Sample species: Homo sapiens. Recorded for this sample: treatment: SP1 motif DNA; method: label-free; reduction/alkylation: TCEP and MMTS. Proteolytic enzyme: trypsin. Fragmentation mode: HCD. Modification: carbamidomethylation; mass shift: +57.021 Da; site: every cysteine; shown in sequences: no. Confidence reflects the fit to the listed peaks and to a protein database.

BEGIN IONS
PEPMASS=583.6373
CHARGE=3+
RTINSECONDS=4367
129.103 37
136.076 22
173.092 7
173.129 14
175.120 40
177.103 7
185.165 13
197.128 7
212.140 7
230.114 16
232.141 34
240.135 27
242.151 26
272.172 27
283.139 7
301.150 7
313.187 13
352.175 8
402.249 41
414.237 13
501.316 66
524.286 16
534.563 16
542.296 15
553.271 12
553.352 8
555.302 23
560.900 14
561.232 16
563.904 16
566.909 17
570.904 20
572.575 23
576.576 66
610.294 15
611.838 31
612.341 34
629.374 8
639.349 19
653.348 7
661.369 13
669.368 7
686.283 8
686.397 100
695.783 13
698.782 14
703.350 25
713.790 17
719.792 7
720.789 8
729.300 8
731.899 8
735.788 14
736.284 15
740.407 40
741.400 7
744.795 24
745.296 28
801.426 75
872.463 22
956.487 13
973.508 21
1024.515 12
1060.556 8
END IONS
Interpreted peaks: 175.120 -> y1; 402.249 -> y3; 501.316 -> y4; 629.374 -> y5; 686.397 -> y6; 801.426 -> y7; 872.463 -> y8; 973.508 -> y9; 242.151 -> b3; 313.187 -> b4; 414.237 -> b5; 542.296 -> b6; 612.341 -> y5-NH3; 669.368 -> y6-NH3; 956.487 -> y9-NH3; 524.286 -> b6-H2O; 283.139 -> internal-ATQ-H2O; 301.150 -> internal-ATQ
Plausible peptides:
  AGIATQFSTAN[Deamidated]GQVNLR | secure, 99%
Modified residues: deamidation on N11; Calculated mass: 1747.8853 Da; Precursor mass error: +2.7 ppm; Share of listed intensity explained: 40%; Organism: Homo sapiens; Observed mass: 1747.890 Da; Order taken from the database: A1-I3, F7-S8, N15-L16